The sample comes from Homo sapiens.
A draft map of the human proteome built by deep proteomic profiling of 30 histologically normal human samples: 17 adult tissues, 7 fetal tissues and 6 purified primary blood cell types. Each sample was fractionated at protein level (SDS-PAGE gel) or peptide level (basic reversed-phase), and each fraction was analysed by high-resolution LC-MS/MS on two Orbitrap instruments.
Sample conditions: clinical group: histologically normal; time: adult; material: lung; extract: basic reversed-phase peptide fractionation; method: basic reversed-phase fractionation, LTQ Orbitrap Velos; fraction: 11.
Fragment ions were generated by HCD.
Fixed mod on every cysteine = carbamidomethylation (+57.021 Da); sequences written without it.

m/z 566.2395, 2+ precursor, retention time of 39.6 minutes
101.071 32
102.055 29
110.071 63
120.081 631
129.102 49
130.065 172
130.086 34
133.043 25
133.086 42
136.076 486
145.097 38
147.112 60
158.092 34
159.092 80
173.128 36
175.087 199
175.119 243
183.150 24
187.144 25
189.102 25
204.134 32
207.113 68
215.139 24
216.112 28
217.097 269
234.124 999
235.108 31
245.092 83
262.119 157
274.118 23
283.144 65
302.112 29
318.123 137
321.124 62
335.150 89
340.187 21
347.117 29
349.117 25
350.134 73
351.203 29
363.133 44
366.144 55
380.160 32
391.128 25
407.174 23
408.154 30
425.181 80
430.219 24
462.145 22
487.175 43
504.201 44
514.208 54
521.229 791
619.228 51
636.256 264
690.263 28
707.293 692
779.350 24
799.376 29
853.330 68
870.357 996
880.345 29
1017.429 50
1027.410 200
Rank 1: NFYADWCR
Estimated confidence: 99%
Other possibilities: none in contention
PTMs: only the fixed ones
Explained intensity: 77%
Bond coverage: 7 of 7
Source protein: Endoplasmic reticulum resident protein 44 (ERP44, Q9BS26)
Location: 52-59
Residues the ladder does not order: none
Identified fragments:
101.071 32 none
102.055 29 none
110.071 63 none
120.081 631 imm F
129.102 49 none
130.065 172 none
130.086 34 none
133.043 25 imm C(cam)
133.086 42 none
136.076 486 imm Y
145.097 38 none
147.112 60 none
158.092 34 y1-NH3
159.092 80 imm W
173.128 36 none
175.087 199 none
175.119 243 y1
183.150 24 none
187.144 25 none
189.102 25 none
204.134 32 none
207.113 68 internal YA-CO
215.139 24 none
216.112 28 none
217.097 269 none
234.124 999 a2
235.108 31 internal YA
245.092 83 b2-NH3
262.119 157 b2
274.118 23 internal DW-CO
283.144 65 none
302.112 29 internal DW
318.123 137 y2-NH3
321.124 62 none
335.150 89 y2
340.187 21 none
347.117 29 internal WC
349.117 25 none
350.134 73 internal YAD
351.203 29 none
363.133 44 none
366.144 55 none
380.160 32 none
391.128 25 none
407.174 23 b3-H2O
408.154 30 b3-NH3
425.181 80 b3
430.219 24 none
462.145 22 internal DWC
487.175 43 none
504.201 44 y3-NH3
514.208 54 none
521.229 791 y3
619.228 51 y4-NH3
636.256 264 y4
690.263 28 y5-NH3
707.293 692 y5
779.350 24 none
799.376 29 none
853.330 68 y6-NH3
870.357 996 y6
880.345 29 none
1017.429 50 y7
1027.410 200 none